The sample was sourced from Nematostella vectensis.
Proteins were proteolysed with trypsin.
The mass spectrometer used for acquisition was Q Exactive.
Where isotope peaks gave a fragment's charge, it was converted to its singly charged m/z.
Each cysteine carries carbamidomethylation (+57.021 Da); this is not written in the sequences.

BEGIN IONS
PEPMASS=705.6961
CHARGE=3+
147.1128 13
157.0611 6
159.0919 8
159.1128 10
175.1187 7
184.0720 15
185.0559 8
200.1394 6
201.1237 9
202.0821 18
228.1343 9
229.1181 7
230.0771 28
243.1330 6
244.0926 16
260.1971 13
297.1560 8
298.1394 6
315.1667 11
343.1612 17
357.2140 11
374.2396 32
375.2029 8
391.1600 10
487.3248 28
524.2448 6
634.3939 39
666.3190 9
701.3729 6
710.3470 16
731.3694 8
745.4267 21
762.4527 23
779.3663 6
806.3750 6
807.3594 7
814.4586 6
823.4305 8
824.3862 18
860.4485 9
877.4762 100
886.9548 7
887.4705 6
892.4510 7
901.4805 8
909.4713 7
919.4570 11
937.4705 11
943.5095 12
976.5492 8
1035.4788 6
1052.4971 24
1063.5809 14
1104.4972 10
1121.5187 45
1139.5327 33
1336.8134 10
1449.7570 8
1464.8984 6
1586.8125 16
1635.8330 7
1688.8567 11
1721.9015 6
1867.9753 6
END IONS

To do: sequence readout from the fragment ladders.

Precursor m/z 705.6961 at 3+ works out to 2114.066 Da neutral mass.

From the C-terminus, the y series, with water plus one proton (19.018) as its origin:
y1 147.1128: +128.0950 = K
y2 260.1971: +113.0843 = L/I
y3 374.2396: +114.0425 = N
y4 487.3248: +113.0852 = L/I
y5 634.3939: +147.0691 = F
y6 762.4527: +128.0588 = Q
y7 877.4762: +115.0235 = D
y8 976.5492: +99.0730 = V
y9 1063.5809: +87.0317 = S
y ion 1449.7570: +386.1761 = an unread stretch
y ion 1586.8125: +137.0555 = H
Whole peptide (MH+) minus the last y ion: 528.26 = an unread stretch

b series, read from the N-terminus, beginning at a proton (1.007):
b2 230.0771: +229.0698 = a gap, perhaps D + N
b3 343.1612: +113.0841 = L/I
b ion 666.3190: +323.1578 = a gap, perhaps H + W
b ion 824.3862: +158.0672 = a gap, perhaps A + S, or G + T
b ion 937.4705: +113.0843 = L/I
b ion 1052.4971: +115.0266 = D
b ion 1139.5327: +87.0356 = S

b 343.1612 plus y 1586.8125 differs from the neutral mass plus two protons by 186.11 = a gap, perhaps S + V

Together the steps give <gap 229.0698>L<gap 186.11>H<gap 158.0672>LDSVDQFLNLK, with each open stretch written as its mass. I and L are not distinguished.

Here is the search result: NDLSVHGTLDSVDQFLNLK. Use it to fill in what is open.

229.0698: ND, 229.070 by calculation
186.11: SV, 186.100 by calculation
158.0672: GT, 158.069 by calculation
The whole peptide comes to 2114.064 Da, against 2114.066 measured.

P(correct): 99%
Peak labels: 147.1128 = y1, 200.1394 = LN-CO internal, 201.1237 = LS internal, 202.0821 = a2, 228.1343 = LN internal, 229.1181 = DL internal, 230.0771 = b2, 244.0926 = DQ internal, 260.1971 = y2, 315.1667 = a3, 343.1612 = b3, 357.2140 = y3-NH3, 374.2396 = y3, 375.2029 = FLN internal, 391.1600 = DQF internal, 487.3248 = y4, 634.3939 = y5, 666.3190 = b6, 745.4267 = y6-NH3, 762.4527 = y6, 806.3750 = b8-H2O, 807.3594 = b8-NH3, 824.3862 = b8, 860.4485 = y7-NH3, 877.4762 = y7, 886.9548 = y16++, 919.4570 = b9-H2O, 937.4705 = b9, 943.5095 = y17++, 976.5492 = y8, 1035.4788 = b10-NH3, 1052.4971 = b10, 1063.5809 = y9, 1121.5187 = b11-H2O, 1139.5327 = b11, 1449.7570 = y13, 1586.8125 = y14, 1867.9753 = y17-H2O